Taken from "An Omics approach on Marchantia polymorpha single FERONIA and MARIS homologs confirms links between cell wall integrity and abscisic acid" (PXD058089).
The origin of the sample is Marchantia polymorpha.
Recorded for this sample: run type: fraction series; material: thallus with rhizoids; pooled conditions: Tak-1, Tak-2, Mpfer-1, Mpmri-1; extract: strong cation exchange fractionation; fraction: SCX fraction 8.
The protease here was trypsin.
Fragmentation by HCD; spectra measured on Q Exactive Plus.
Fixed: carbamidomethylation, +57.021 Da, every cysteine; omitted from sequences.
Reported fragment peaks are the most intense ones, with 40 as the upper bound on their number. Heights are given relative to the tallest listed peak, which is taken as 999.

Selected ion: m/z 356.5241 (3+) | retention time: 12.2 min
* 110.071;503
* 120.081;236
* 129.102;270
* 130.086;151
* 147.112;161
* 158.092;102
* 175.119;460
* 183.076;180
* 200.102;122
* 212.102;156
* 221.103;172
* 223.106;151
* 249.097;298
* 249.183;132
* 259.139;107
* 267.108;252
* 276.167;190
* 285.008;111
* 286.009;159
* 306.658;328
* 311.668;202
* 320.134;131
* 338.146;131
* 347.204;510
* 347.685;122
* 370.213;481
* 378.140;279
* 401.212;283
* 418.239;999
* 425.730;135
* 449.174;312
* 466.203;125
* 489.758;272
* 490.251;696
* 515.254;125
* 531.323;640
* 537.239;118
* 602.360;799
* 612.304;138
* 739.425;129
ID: AQEHALAATR (confident)
Monoisotopic mass: 1066.5520 Da | Mass error: -1.4 ppm | Explained intensity: 73% | Backbone bonds with an ion: 8 of 9 | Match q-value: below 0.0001 | From protein: Myb-like domain-containing protein (AXG93_1163s1120, A0A176VWE5) | Organism: Marchantia polymorpha | Stretches of unproven order: A1-Q2
Fragment ions:
| m/z | ion |
|---|---|
| 418.239 | y4 |
| 602.360 | y6 |
| 490.251 | y9-NH3++ |
| 531.323 | y5 |
| 347.204 | y3 |
| 110.071 | Imm-H |
| 370.213 | y7++ |
| 175.119 | y1 |
| 449.174 | b4-NH3 |
| 249.097 | int EH-H2O |
| 401.212 | y4-NH3 |
| 489.758 | y9-H2O++ |
| 267.108 | int EH |
| 276.167 | y2 |
| 183.076 | b2-NH3 |
| 425.730 | y8-H2O++ |
| 320.134 | int EHA-H2O |
| 338.146 | int EHA |
| 739.425 | y7 |
| 466.203 | b4 |
| 200.102 | b2 |
| 537.239 | b5 |
| 259.139 | y2-NH3 |
| 158.092 | y1-NH3 |